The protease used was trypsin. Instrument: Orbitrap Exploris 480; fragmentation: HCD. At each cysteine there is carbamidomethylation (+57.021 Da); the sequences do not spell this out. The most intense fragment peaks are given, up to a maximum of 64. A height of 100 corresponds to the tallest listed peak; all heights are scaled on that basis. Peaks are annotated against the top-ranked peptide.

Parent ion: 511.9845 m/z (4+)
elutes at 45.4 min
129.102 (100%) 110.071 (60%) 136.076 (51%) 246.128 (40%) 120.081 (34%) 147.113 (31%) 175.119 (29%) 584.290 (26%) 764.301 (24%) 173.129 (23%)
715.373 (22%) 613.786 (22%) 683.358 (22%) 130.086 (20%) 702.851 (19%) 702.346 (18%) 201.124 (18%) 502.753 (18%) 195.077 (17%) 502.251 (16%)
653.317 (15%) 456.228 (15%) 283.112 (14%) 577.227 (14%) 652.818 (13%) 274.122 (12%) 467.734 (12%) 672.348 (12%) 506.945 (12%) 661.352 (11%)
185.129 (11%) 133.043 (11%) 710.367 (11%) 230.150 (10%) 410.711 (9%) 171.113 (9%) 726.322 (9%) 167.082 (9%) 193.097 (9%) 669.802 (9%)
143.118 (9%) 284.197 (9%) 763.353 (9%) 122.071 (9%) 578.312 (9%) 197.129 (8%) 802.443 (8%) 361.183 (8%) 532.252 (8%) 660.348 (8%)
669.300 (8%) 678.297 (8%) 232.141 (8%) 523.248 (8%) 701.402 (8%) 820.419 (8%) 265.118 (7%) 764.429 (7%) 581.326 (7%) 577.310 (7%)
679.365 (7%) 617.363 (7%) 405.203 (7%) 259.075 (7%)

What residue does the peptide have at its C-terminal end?
R (arginine).

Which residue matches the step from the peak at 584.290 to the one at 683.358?
The step is 99.068; valine (V) has residue mass 99.068 and matches it.

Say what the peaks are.
175.119: y1 +R
456.228: y4 +GHS
584.290: y5 +Q
683.358: y6 +V
820.419: y7 +H
410.711: y7(2+)
467.734: y8(2+) +N
532.252: y9(2+) +E
613.786: y10(2+) +Y
274.122: b2 +CI
577.227: b5 +STD
523.248: y9-H2O(2+)
669.300: y11-H2O(2+)
669.802: y11-NH3(2+)
133.043: a1
246.128: a2
110.071: immonium H
136.076: immonium Y

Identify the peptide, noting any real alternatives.
CISTDLEYENHVQGHSR (0.99)

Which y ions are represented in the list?
y1, y4, y5, y6, y7, y8, y9 and y10.